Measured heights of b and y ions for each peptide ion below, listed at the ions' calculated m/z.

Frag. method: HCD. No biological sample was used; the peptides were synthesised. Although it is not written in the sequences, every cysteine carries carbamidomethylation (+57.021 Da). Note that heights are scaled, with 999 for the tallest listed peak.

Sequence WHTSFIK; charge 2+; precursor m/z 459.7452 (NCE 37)
mz 147.113 intens 999 = y1; mz 260.197 intens 330 = y2; mz 324.146 intens 879 = b2;
mz 366.706 intens 300 = y6²⁺; mz 407.265 intens 80 = y3; mz 425.193 intens 110 = b3;
mz 494.297 intens 210 = y4; mz 512.225 intens 30 = b4; mz 595.345 intens 350 = y5;
mz 659.294 intens 70 = b5; mz 732.404 intens 190 = y6

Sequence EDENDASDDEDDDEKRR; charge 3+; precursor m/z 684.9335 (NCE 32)
mz 175.119 intens 130 = y1; mz 245.077 intens 180 = b2; mz 294.682 intens 40 = y4²⁺;
mz 352.196 intens 100 = y5²⁺; mz 374.119 intens 30 = b3; mz 409.709 intens 160 = y6²⁺;
mz 459.315 intens 40 = y3; mz 467.223 intens 50 = y7²⁺; mz 531.744 intens 250 = y8²⁺;
mz 588.358 intens 80 = y4; mz 589.258 intens 470 = y9²⁺; mz 646.771 intens 420 = y10²⁺;
mz 690.287 intens 999 = y11²⁺; mz 703.385 intens 60 = y5; mz 725.806 intens 959 = y12²⁺;
mz 783.319 intens 669 = y13²⁺; mz 818.411 intens 50 = y6; mz 840.341 intens 400 = y14²⁺;
mz 904.862 intens 180 = y15²⁺; mz 962.375 intens 80 = y16²⁺

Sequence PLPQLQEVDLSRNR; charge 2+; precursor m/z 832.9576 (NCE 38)
mz 175.119 intens 150 = y1; mz 211.144 intens 140 = b2; mz 289.162 intens 50 = y2;
mz 436.255 intens 50 = b4; mz 445.263 intens 10 = y3; mz 532.295 intens 20 = y4;
mz 549.340 intens 20 = b5; mz 558.791 intens 20 = y9²⁺; mz 615.333 intens 70 = y10²⁺;
mz 645.379 intens 290 = y5; mz 679.363 intens 40 = y11²⁺; mz 727.889 intens 999 = y12²⁺;
mz 760.406 intens 30 = y6; mz 784.431 intens 110 = y13²⁺; mz 859.474 intens 40 = y7;
mz 988.517 intens 40 = y8; mz 1020.536 intens 20 = b9; mz 1116.576 intens 40 = y9;
mz 1229.660 intens 30 = y10; mz 1357.718 intens 10 = y11; mz 1454.771 intens 30 = y12

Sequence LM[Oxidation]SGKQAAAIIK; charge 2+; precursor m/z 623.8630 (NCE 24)
mz 147.113 intens 599 = y1; mz 260.197 intens 500 = y2; mz 261.127 intens 300 = b2;
mz 373.281 intens 100 = y3; mz 437.726 intens 300 = b9²⁺; mz 444.318 intens 300 = y4;
mz 493.803 intens 200 = y10²⁺; mz 494.268 intens 500 = b10²⁺; mz 550.810 intens 200 = b11²⁺;
mz 567.321 intens 400 = y11²⁺; mz 714.451 intens 200 = y7; mz 874.445 intens 999 = b9;
mz 986.599 intens 699 = y10; mz 987.529 intens 799 = b10; mz 1100.613 intens 400 = b11

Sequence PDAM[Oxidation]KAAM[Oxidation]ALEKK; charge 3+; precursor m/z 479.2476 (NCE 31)
mz 147.113 intens 919 = y1; mz 213.087 intens 470 = b2; mz 275.208 intens 659 = y2;
mz 280.131 intens 30 = b5²⁺; mz 284.124 intens 170 = b3; mz 315.649 intens 100 = b6²⁺;
mz 351.168 intens 100 = b7²⁺; mz 368.207 intens 70 = y6²⁺; mz 403.726 intens 80 = y7²⁺;
mz 404.250 intens 130 = y3; mz 424.686 intens 60 = b8²⁺; mz 431.159 intens 120 = b4;
mz 439.244 intens 40 = y8²⁺; mz 460.204 intens 120 = b9²⁺; mz 503.292 intens 80 = y9²⁺;
mz 516.746 intens 110 = b10²⁺; mz 517.334 intens 120 = y4; mz 559.254 intens 80 = b5;
mz 576.809 intens 130 = y10²⁺; mz 588.372 intens 250 = y5; mz 612.328 intens 529 = y11²⁺;
mz 630.292 intens 80 = b6; mz 645.315 intens 90 = b12²⁺; mz 669.841 intens 999 = y12²⁺;
mz 701.329 intens 50 = b7; mz 735.407 intens 110 = y6; mz 806.444 intens 130 = y7;
mz 877.481 intens 140 = y8; mz 1005.576 intens 50 = y9

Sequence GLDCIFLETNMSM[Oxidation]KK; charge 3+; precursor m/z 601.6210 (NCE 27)
mz 147.113 intens 30 = y1; mz 171.113 intens 160 = b2; mz 286.140 intens 60 = b3;
mz 428.207 intens 20 = y7²⁺; mz 446.170 intens 30 = b4; mz 492.728 intens 20 = y8²⁺;
mz 509.275 intens 30 = y4; mz 549.270 intens 60 = y9²⁺; mz 559.254 intens 20 = b5;
mz 622.804 intens 300 = y10²⁺; mz 640.316 intens 20 = y5; mz 679.346 intens 220 = y11²⁺;
mz 754.359 intens 30 = y6; mz 759.362 intens 240 = y12²⁺; mz 816.875 intens 999 = y13²⁺;
mz 855.406 intens 80 = y7; mz 984.449 intens 90 = y8; mz 1097.533 intens 60 = y9;
mz 1244.601 intens 70 = y10

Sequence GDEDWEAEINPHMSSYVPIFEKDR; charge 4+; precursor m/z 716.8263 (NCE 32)
mz 173.056 intens 220 = b2; mz 175.119 intens 150 = y1; mz 290.146 intens 30 = y2;
mz 302.098 intens 110 = b3; mz 347.680 intens 70 = y5²⁺; mz 404.222 intens 20 = y6²⁺;
mz 417.125 intens 130 = b4; mz 418.241 intens 70 = y3; mz 452.748 intens 729 = y7²⁺;
mz 502.282 intens 40 = y8²⁺; mz 536.933 intens 30 = y13³⁺; mz 547.283 intens 120 = y4;
mz 569.284 intens 50 = y14³⁺; mz 603.205 intens 80 = b5; mz 644.993 intens 20 = y16³⁺;
mz 670.846 intens 20 = y11²⁺; mz 694.352 intens 450 = y5; mz 711.686 intens 70 = y18³⁺;
mz 732.247 intens 30 = b6; mz 736.366 intens 50 = y12²⁺; mz 754.700 intens 20 = y19³⁺;
mz 804.896 intens 100 = y13²⁺; mz 807.436 intens 140 = y6; mz 853.422 intens 180 = y14²⁺;
mz 904.489 intens 999 = y7; mz 910.443 intens 50 = y15²⁺; mz 966.985 intens 40 = y16²⁺;
mz 1003.557 intens 60 = y8; mz 1031.507 intens 60 = y17²⁺; mz 1067.025 intens 90 = y18²⁺;
mz 1131.547 intens 90 = y19²⁺; mz 1166.620 intens 30 = y9; mz 1253.652 intens 20 = y10;
mz 1340.684 intens 80 = y11; mz 1471.725 intens 40 = y12; mz 1705.837 intens 20 = y14